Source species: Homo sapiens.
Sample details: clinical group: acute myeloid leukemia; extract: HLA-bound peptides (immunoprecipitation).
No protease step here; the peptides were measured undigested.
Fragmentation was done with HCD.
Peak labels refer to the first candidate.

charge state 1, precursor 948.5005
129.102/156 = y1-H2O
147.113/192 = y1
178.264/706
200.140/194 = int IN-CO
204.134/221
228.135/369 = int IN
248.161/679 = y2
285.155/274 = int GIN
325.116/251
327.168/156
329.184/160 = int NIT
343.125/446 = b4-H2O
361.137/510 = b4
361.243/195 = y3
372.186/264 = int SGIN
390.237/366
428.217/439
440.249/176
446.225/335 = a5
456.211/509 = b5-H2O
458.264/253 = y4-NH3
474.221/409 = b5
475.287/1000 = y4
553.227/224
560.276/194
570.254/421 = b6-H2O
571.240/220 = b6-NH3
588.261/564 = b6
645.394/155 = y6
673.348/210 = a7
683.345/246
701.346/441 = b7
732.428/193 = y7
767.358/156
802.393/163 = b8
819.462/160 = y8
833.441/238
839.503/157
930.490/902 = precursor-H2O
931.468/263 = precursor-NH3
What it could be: {"ESSGINITK": "99%"}
Modified residues: none | Elemental formula: C39H69N11O16 | Monoisotopic mass: 947.4924 Da | Precursor error: +0.9 ppm | Intensity explained: 73% | Protein match: Retroelement silencing factor 1 (RESF1, Q9HCM1) | Location: 746-754 | Precursor neutral mass: 947.493 Da